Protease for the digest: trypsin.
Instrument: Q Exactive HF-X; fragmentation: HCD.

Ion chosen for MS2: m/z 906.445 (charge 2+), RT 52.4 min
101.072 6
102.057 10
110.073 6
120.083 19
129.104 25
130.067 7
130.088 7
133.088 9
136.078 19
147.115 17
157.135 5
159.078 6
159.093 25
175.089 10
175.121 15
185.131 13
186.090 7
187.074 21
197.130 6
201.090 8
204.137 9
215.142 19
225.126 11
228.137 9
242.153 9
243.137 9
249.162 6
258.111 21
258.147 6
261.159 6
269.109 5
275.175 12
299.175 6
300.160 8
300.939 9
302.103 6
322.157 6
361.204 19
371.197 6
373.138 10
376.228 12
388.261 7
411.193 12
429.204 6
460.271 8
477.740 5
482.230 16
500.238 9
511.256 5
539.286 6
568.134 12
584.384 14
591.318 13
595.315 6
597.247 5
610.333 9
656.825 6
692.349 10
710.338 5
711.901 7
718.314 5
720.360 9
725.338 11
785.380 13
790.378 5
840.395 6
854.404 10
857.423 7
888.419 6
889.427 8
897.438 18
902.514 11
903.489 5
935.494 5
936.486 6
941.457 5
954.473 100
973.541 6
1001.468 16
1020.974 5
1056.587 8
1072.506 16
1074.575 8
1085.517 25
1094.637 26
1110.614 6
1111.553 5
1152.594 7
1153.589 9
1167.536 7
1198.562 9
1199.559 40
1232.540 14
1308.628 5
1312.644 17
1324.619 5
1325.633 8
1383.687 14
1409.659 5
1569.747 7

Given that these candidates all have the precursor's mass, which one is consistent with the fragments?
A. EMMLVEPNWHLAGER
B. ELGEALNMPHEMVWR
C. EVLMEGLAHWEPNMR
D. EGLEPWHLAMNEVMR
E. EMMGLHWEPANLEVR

Pick B, ELGEALNMPHEMVWR.

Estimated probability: 0.99
Peak labels: [(175.121, "y1"), (361.204, "y2"), (460.271, "y3"), (591.318, "y4"), (720.360, "y5"), (857.423, "y6"), (954.473, "y7"), (477.740, "y7(2+)"), (1085.517, "y8"), (1199.559, "y9"), (1312.644, "y10"), (656.825, "y10(2+)"), (1383.687, "y11"), (692.349, "y11(2+)"), (1569.747, "y13"), (785.380, "y13(2+)"), (243.137, "b2"), (300.160, "b3"), (429.204, "b4"), (500.238, "b5"), (225.126, "b2-H2O"), (411.193, "b4-H2O"), (482.230, "b5-H2O"), (595.315, "b6-H2O"), (710.338, "b7-NH3"), (840.395, "b8-H2O"), (102.057, "a1"), (215.142, "a2"), (897.438, "precursor-H2O(2+)"), (157.135, "int. AL-CO"), (159.078, "int. GE-CO"), (185.131, "int. AL"), (187.074, "int. GE"), (201.090, "int. EA"), (228.137, "int. LN"), (258.111, "int. GEA"), (299.175, "int. ALN"), (371.197, "int. LGEA"), (110.073, "immonium H"), (159.093, "immonium W")]